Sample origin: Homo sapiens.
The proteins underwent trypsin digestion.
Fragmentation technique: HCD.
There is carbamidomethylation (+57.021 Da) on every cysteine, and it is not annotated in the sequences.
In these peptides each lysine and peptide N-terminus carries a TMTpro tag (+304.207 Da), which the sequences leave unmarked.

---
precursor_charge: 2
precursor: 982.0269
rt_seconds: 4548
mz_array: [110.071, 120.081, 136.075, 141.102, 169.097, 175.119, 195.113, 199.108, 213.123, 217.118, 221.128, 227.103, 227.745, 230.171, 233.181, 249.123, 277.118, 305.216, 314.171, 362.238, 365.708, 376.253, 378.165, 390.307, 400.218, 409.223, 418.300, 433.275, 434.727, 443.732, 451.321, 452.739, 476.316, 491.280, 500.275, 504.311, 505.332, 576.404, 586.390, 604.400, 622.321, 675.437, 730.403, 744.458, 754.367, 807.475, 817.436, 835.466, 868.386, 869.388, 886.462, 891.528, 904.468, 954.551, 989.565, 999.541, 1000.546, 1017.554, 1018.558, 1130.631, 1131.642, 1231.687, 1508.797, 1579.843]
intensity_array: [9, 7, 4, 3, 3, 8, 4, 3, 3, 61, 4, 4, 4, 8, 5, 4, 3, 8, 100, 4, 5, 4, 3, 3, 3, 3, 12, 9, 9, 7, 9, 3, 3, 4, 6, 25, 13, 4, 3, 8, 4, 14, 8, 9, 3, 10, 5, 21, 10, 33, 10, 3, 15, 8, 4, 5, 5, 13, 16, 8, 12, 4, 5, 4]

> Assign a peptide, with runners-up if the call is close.
GAAPESSLITFEAAPPT
P(correct): 0.90
Competing matches: none

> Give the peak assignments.
- imm. F, 120.081
- int. AP-28, 141.102
- int. AP, 169.097
- int. PP, 195.113
- y2-18, 199.108
- y2, 217.118
- int. TF-28, 221.128
- int. PE, 227.103
- int. TF, 249.123
- int. FE, 277.118
- intact tag, 305.216
- y3, 314.171
- b1, 362.238
- int. TFE, 378.165
- b2, 433.275
- a3, 476.316
- b3, 504.311
- b5, 730.403
- b6, 817.436
- b7-18, 886.462
- b7, 904.468
- b8-18, 999.541
- b8-18 isotope, 1000.546
- b8, 1017.554
- b9, 1130.631
- b10, 1231.687